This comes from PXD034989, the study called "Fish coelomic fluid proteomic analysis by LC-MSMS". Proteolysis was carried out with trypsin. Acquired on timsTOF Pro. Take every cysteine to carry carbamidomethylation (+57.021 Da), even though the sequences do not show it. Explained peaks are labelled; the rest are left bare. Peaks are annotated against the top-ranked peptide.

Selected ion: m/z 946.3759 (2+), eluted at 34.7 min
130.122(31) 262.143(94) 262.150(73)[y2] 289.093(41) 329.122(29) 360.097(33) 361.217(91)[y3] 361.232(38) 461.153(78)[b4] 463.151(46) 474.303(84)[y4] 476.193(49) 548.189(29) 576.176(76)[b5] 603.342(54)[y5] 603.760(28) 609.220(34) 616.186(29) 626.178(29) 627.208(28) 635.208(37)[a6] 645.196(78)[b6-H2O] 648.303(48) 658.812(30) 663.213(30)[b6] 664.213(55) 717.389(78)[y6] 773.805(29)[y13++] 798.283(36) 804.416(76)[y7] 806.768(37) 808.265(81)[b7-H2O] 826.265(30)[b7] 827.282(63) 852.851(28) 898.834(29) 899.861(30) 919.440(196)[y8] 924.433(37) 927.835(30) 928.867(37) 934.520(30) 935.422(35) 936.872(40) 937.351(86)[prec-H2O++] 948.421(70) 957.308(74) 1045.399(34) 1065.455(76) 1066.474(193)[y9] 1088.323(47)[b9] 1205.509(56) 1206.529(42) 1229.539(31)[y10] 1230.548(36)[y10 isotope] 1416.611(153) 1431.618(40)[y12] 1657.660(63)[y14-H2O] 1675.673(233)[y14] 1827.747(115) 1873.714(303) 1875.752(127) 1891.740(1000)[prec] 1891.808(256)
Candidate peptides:
#1 SEEDDSYM(ox)DSNEIVSR (near certain, 99%)
Elemental formula: C74H114N20O36S | Calculated monoisotopic mass: 1890.7425 Da | Precursor mass error: -2.8 ppm | Bond coverage: 13 of 15 | Neutral mass: 1890.737 Da | Stretches of unproven order: S1-E2, S15-R16